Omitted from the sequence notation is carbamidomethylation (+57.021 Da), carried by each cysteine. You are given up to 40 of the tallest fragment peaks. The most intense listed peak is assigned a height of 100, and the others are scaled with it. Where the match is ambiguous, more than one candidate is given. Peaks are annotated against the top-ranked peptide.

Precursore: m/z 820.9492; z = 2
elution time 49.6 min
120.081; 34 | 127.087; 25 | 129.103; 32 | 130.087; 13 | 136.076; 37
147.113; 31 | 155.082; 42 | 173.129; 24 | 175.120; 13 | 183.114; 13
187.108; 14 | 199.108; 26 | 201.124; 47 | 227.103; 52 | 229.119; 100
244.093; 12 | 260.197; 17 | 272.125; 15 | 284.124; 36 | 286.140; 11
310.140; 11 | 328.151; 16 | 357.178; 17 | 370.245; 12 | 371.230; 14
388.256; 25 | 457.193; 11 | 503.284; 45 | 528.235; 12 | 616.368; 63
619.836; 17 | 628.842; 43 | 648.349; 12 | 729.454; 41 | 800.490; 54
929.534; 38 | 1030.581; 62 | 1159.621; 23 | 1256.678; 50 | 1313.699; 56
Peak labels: y1 147.113 | y2 260.197 | y3 388.256 | y4 503.284 | y5 616.368 | y6 729.454 | y7 800.490 | y8 929.534 | y9 1030.581 | y10 1159.621 | y11 1256.678 | y11++ 628.842 | y12 1313.699 | b2 229.119 | y1-H2O 129.103 | y1-NH3 130.087 | y3-H2O 370.245 | y3-NH3 371.230 | y11-H2O++ 619.836 | y12-H2O++ 648.349 | a2 201.124 | int. GP-CO 127.087 | int. GP 155.082 | int. PE-CO 199.108 | int. PE 227.103 | int. DQ 244.093 | int. DVG 272.125 | int. GPE 284.124 | int. PET-H2O 310.140 | int. PET 328.151 | int. LDQ 357.178 | int. PETE 457.193 | int. PETEA 528.235
Likeliest peptide: LDVGPETEAILDQLK
Estimated confidence: high
PTMs: none | Elemental formula: C72H121N17O26 | Calculated mass: 1639.8669 Da | Error: +10.3 ppm | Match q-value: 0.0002 | Observed mass: 1639.884 Da | Stretches of unproven order: L1-D2

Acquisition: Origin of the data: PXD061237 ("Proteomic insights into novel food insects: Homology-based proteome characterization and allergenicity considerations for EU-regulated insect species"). Six edible insect species were profiled by nanoflow LC-MS/MS to build homology-based protein databases and detect allergens. The design compares species rather than treatments. Conditions of this sample: material: dried whole insect powder. Protein cleavage by trypsin. Acquisition instrument: Q Exactive HF.